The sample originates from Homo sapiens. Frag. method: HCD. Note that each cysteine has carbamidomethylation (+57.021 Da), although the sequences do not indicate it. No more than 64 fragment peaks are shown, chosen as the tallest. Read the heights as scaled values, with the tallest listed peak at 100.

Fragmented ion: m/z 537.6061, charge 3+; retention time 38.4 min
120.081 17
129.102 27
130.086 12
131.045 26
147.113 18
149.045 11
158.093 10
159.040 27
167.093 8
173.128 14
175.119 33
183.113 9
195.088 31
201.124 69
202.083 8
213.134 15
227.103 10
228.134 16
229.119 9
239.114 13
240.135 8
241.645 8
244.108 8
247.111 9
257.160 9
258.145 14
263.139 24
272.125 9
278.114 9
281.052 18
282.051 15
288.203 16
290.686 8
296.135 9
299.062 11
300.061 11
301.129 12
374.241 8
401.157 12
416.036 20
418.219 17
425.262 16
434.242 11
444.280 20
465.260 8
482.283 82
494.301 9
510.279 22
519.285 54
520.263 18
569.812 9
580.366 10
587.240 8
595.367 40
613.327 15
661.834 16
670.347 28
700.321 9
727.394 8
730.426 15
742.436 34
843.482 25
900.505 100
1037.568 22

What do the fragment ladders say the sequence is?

The precursor m/z of 537.6061 at charge 3+ translates to a neutral mass of 1609.796 Da.

Starting from water plus a proton (19.018), the y series reads from the C-terminus:
y1 175.119: +156.101 = R
y2 288.203: +113.084 = L/I
y3 425.262: +137.059 = H
y4 482.283: +57.021 = G
y5 595.367: +113.084 = L/I
y6 742.436: +147.069 = F
y7 843.482: +101.046 = T
y8 900.505: +57.023 = G
y9 1037.568: +137.063 = H
Gap from the last y ion to MH+: 573.24 = a gap, left open

Reading the b ions from the N-terminus, with a proton (1.007) as the start:
b1 159.040: +158.033 = D with the terminal +43.01
b2 272.125: +113.085 = L/I

b 272.125 plus y 1037.568 differs from the neutral mass plus two protons by 302.12 = a gap, left open

From these steps alone: [Carbamyl]-DL<302.12>HGTFLGHLR. Any L could be I.

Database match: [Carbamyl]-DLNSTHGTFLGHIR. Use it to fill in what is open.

302.12 Da is NST, whose residues add up to 302.123.
Calculated mass 1609.796 Da; observed 1609.796 Da.

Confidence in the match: very high
Matched peaks:
mz,ion
120.08,F immonium
131.05,a1
158.09,y1-NH3
159.04,b1
167.09,int. HG-CO
175.12,y1
195.09,int. HG
202.08,int. NS
213.13,y3^2
228.13,int. LN
239.11,int. TH
241.65,y4^2
272.13,b2
288.20,y2
296.14,int. THG
425.26,y3
465.26,y4-NH3
482.28,y4
510.28,y9-H2O^2
519.29,y9^2
569.81,y10^2
595.37,y5
613.33,y11^2
661.83,y12-NH3^2
670.35,y12^2
742.44,y6
843.48,y7
900.51,y8
1037.57,y9